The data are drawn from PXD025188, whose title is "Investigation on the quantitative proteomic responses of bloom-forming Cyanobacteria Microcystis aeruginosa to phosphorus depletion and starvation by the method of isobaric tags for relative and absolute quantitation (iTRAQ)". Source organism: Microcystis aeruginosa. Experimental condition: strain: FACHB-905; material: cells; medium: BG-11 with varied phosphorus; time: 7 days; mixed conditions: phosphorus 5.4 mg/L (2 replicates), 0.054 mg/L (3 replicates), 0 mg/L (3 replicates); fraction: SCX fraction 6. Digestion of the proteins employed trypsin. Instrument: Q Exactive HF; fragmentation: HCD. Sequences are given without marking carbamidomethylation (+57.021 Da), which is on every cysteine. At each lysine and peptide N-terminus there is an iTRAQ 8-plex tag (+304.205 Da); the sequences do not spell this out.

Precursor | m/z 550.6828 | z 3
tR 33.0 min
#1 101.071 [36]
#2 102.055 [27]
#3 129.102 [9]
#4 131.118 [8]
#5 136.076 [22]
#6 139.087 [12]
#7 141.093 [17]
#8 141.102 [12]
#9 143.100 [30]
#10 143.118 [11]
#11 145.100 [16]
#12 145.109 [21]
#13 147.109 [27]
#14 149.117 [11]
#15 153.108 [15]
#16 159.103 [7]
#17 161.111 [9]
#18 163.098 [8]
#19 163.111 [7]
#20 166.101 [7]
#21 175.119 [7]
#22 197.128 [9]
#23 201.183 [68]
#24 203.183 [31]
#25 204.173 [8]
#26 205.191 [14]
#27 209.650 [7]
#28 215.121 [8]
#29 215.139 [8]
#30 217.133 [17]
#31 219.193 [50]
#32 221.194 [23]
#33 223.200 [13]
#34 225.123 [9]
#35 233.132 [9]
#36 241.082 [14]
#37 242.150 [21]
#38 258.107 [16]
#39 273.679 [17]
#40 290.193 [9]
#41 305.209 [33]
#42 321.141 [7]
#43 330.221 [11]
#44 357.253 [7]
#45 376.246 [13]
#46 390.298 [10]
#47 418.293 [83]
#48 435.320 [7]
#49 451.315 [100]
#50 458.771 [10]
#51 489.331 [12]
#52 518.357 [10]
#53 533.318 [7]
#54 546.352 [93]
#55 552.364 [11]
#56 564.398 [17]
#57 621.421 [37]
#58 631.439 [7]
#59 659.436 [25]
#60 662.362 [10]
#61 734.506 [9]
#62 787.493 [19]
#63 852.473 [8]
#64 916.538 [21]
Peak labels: y1 (451.315), y2 (564.398), y3 (621.421), y4 (734.506), b1 (418.293), b2 (546.352), b3 (659.436), b4 (787.493), b5 (916.538), a1 (390.298), a2 (518.357), a3 (631.439), imm. Q (101.071), imm. E (102.055), intact tag (305.209)
Candidate peptides:
#1 LQLQELGLK	0.99
Modifications: only the fixed ones | Monoisotopic mass: 1649.0337 Da | Explained intensity: 43% | Protein match: Uncharacterized protein (MAE_47310, B0JUV5) | Species: Microcystis aeruginosa | Observed mass: 1649.027 Da | Order not fixed by the main ion series: none